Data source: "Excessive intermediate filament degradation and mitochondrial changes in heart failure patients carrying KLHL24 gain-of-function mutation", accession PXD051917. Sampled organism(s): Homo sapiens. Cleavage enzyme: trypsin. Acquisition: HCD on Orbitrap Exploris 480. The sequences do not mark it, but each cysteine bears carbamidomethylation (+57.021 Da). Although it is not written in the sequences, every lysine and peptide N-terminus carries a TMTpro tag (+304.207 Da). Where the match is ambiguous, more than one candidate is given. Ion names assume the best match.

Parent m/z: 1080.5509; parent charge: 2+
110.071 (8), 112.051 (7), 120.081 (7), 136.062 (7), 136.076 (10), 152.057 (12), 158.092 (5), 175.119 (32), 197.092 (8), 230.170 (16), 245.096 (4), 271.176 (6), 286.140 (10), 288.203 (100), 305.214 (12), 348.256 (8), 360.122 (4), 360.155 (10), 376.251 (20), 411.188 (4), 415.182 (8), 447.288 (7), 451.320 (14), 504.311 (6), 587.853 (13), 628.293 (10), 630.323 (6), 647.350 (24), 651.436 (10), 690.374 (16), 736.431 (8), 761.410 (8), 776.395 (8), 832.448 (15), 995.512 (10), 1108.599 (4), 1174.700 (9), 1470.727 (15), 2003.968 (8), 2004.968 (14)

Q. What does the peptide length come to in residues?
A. 17 residues.

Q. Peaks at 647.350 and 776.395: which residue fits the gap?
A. The gap amounts to 129.045; the matching residue is glutamate (E) at residue mass 129.043.

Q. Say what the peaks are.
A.
- 288.203: y(2)
- 175.119: y(1)
- 647.350: y(5)
- 376.251: b(1)
- 690.374: b(5)
- 832.448: b(7)
- 1470.727: y(12)
- 305.214: tag ion
- 995.512: b(8)
- 136.076: imm Y
- 360.155: internal PFD
- 348.256: a(1)
- 761.410: b(6)
- 776.395: y(6)
- 120.081: imm F
- 447.288: b(2)
- 630.323: y(5)-NH3
- 271.176: y(2)-NH3
- 504.311: b(3)
- 158.092: y(1)-NH3
- 1108.599: b(9)

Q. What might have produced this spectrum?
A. AAGADAAYIFEEPFDIR, probability 99%

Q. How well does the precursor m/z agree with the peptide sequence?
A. Using the theoretical m/z of 1080.5503, one obtains an error of +0.6 ppm.

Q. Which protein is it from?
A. ATP-dependent 6-phosphofructokinase, platelet type (PFKP, Q01813), residues 597 to 613.